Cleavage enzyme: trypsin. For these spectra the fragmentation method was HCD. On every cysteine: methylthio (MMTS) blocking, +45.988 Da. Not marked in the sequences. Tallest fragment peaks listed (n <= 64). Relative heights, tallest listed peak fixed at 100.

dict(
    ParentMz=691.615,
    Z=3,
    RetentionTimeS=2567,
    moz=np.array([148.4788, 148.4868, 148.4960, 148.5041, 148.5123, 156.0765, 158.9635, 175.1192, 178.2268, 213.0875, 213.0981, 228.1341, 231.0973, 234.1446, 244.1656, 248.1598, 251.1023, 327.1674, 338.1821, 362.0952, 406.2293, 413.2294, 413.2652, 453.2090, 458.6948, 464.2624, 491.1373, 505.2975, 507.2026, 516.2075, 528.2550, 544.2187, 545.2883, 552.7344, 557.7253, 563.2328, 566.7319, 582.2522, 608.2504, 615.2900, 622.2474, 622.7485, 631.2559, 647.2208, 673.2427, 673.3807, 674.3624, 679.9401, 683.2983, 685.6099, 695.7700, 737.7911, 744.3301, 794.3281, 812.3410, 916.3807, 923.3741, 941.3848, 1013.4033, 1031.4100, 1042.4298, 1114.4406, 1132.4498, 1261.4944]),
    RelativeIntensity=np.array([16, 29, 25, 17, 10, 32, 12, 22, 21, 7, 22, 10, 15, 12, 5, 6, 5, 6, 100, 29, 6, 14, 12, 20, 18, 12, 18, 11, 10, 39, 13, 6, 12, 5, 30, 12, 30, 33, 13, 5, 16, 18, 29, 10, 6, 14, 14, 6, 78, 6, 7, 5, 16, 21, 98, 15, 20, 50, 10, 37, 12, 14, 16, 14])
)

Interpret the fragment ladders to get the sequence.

The precursor ion at m/z 691.615 carries charge 3+, so its neutral mass is 2071.823 Da.

y ladder, read from the C-terminal end, beginning with water plus a proton (19.018):
y1 175.1192: +156.1014 = R
y2 338.1821: +163.0629 = Y
y3 453.2090: +115.0269 = D
y4 582.2522: +129.0432 = E
y5 683.2983: +101.0461 = T
y6 812.3410: +129.0427 = E
y7 941.3848: +129.0438 = E
y8 1042.4298: +101.0450 = T
Difference between MH+ and the last y ion: 1030.40 = unidentified residues

b fragments, read from the N-terminus, starting with one proton (1.007):
b(n) 413.2294: +412.2221 = unidentified residues
b(n) 528.2550: +115.0256 = D
b(n) 615.2900: +87.0350 = S
b(n) 744.3301: +129.0401 = E
b(n) 916.3807: +172.0506 = maybe D + G; order not shown
b(n) 1031.4100: +115.0293 = D
b(n) 1132.4498: +101.0398 = T
b(n) 1261.4944: +129.0446 = E

Putting the steps together: [gap 412.2221]DSE[gap 172.0506]DTEETEDYR. This is not a full sequence.

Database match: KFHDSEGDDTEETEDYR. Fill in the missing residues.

KFH weighs 412.222, for the gap of 412.2221.
GD weighs 172.048, for the gap of 172.0506.
Its calculated mass is 2071.824 Da, and the precursor gives 2071.823.

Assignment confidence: high, 99%
What each peak is:
175.1192	y1
213.0875	TE-H2O internal
231.0973	TE internal
338.1821	y2
413.2294	b3
453.2090	y3
458.6948	b8++
507.2026	b9-H2O++
516.2075	b9++
528.2550	b4
557.7253	b10-H2O++
566.7319	b10++
582.2522	y4
615.2900	b5
622.2474	b11-H2O++
622.7485	b11-H2O++ iso1
631.2559	b11++
683.2983	y5
685.6099	parent-H2O+++
695.7700	b12++
737.7911	b13-NH3++
744.3301	b6
794.3281	y6-H2O
812.3410	y6
916.3807	b8
923.3741	y7-H2O
941.3848	y7
1013.4033	b9-H2O
1031.4100	b9
1042.4298	y8
1114.4406	b10-H2O
1132.4498	b10
1261.4944	b11